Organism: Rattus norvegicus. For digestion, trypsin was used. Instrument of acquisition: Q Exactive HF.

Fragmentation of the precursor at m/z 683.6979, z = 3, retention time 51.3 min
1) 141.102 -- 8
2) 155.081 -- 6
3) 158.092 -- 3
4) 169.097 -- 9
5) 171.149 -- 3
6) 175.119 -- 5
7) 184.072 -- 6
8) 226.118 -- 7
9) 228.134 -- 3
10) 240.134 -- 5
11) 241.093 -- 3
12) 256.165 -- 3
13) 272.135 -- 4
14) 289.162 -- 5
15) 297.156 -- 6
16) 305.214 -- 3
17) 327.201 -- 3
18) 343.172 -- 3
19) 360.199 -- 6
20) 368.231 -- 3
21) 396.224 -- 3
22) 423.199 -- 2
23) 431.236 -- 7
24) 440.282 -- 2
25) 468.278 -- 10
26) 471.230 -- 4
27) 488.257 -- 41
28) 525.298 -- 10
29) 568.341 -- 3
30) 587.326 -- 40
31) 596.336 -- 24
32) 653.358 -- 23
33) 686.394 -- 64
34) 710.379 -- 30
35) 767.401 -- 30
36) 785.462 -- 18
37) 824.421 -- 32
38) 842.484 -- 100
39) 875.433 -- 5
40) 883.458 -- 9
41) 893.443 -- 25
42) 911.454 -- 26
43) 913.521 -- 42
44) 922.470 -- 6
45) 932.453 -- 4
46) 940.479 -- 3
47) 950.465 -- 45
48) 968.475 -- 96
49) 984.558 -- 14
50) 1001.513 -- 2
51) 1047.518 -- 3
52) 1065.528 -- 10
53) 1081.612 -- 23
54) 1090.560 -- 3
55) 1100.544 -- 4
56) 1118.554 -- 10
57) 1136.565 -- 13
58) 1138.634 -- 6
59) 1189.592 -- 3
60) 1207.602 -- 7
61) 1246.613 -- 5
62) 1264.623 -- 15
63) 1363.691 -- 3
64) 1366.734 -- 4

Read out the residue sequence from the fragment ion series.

For the precursor at m/z 683.6979 in charge state 3+, the neutral mass is 2048.072 Da.

y ladder as read from the C-terminus, with water plus a proton (19.018) as the base:
y1 175.119: +156.101 = R
y ion 289.162: +114.043 = possibly N, or G + G
y ion 360.199: +71.037 = A
y ion 431.236: +71.037 = A
y ion 488.257: +57.021 = G
y ion 587.326: +99.069 = V
y ion 686.394: +99.068 = V
y ion 785.462: +99.068 = V
y ion 842.484: +57.022 = G
y ion 913.521: +71.037 = A
y ion 984.558: +71.037 = A
y ion 1081.612: +97.054 = P
y ion 1138.634: +57.022 = G
From the final y ion to the full peptide (MH+): 910.45 = a gap that this step does not resolve

b ions in order from the N-terminus, measured from a proton (1.007):
b1 468.278: +467.271 = Y with the terminal +304.21
b2 525.298: +57.020 = G
b3 596.336: +71.038 = A
b4 653.358: +57.022 = G
b5 710.379: +57.021 = G
b6 767.401: +57.022 = G
b7 824.421: +57.020 = G
b8 911.454: +87.033 = S
b9 968.475: +57.021 = G
b10 1065.528: +97.053 = P
b11 1136.565: +71.037 = A
b12 1207.602: +71.037 = A
b13 1264.623: +57.021 = G
b14 1363.691: +99.068 = V

What the steps support is [+304.2071]-YGAGGGGSGPAAGVVVGAA[gap 114.043]R; they leave the rest open.

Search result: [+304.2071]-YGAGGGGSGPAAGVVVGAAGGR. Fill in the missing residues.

GG weighs 114.043, for the gap of 114.043.
Total: 2048.072 Da calculated, 2048.072 Da from the precursor.

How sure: very strong
Explained peaks:
ion	m/z
internal PA-CO	141.102
internal GP	155.081
y1-NH3	158.092
internal PA	169.097
y1	175.119
internal GPA	226.118
internal AGV	228.134
internal PAA	240.134
internal GVV	256.165
y3-NH3	272.135
y3	289.162
internal GPAA	297.156
tag ion	305.214
internal AGVV	327.201
y4-NH3	343.172
y4	360.199
internal PAAGV	396.224
y5	431.236
a1	440.282
b1	468.278
y6-NH3	471.230
y6	488.257
b2	525.298
a3	568.341
y7	587.326
b3	596.336
b4	653.358
y8	686.394
b5	710.379
b6	767.401
y9	785.462
b7	824.421
y10	842.484
a8	883.458
b8-H2O	893.443
b8	911.454
y11	913.521
a9	940.479
b9-H2O	950.465
b9	968.475
y12	984.558
b10-H2O	1047.518
b10	1065.528
y13	1081.612
b11-H2O	1118.554
b11	1136.565
y14	1138.634
b12-H2O	1189.592
b12	1207.602
b13-H2O	1246.613
b13	1264.623
b14	1363.691